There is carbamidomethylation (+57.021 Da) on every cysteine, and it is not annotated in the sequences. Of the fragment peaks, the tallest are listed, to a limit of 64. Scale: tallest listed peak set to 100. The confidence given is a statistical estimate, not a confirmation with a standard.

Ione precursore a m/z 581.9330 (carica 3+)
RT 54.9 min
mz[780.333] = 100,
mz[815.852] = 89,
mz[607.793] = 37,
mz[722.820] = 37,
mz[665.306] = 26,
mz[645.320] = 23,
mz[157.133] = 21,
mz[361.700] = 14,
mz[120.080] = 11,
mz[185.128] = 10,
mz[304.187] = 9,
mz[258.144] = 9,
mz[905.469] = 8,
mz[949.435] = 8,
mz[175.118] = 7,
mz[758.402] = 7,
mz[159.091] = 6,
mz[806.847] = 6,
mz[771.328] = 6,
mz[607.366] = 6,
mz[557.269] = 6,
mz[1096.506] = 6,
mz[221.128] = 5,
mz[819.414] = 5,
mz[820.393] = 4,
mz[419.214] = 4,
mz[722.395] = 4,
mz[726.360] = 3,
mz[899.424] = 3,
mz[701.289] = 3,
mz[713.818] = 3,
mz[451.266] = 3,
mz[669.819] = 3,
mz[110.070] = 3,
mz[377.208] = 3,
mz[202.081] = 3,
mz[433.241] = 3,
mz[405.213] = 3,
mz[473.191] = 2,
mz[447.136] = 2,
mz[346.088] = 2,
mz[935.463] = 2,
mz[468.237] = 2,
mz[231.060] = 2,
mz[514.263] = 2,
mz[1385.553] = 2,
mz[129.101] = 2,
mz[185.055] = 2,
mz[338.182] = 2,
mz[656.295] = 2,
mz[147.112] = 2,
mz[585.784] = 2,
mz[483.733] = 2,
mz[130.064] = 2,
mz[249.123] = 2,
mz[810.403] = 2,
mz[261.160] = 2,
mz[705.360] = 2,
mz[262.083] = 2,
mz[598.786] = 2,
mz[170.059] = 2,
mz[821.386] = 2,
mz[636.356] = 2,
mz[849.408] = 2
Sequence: LADDDTFEDDRLYR (very strong)
Theoretical neutral mass: 1742.7748 Da; Backbone bonds with an ion: 13 of 13; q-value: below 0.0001
Peak identities:
175.118 → y1
338.182 → y2
451.266 → y3
607.366 → y4
304.187 → y4(2+)
722.395 → y5
361.700 → y5(2+)
419.214 → y6(2+)
483.733 → y7(2+)
557.269 → y8(2+)
607.793 → y9(2+)
665.306 → y10(2+)
722.820 → y11(2+)
780.333 → y12(2+)
815.852 → y13(2+)
185.128 → b2
819.414 → y6-18
820.393 → y6-17
949.435 → y7-17
1096.506 → y8-17
598.786 → y9-18(2+)
656.295 → y10-18(2+)
713.818 → y11-18(2+)
771.328 → y12-18(2+)
806.847 → y13-18(2+)
157.133 → a2
221.128 → internal-TF-28
231.060 → internal-DD
249.123 → internal-TF
346.088 → internal-DDD
447.136 → internal-DDDT
120.080 → immonium F
Looks chimeric with: SGLFLPDSAQK (2+), giving y1 147.112, b3 258.144, b4 405.213, y4 433.241, y6 645.320, y7 758.402, y8 905.469

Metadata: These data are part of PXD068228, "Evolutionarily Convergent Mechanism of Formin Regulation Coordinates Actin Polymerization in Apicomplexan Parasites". Sampled organism(s): Toxoplasma gondii ME49. The sample: strain: ME49; extract: in-gel tryptic digest. Digestion was done with trypsin. The peptides were measured on Orbitrap Eclipse.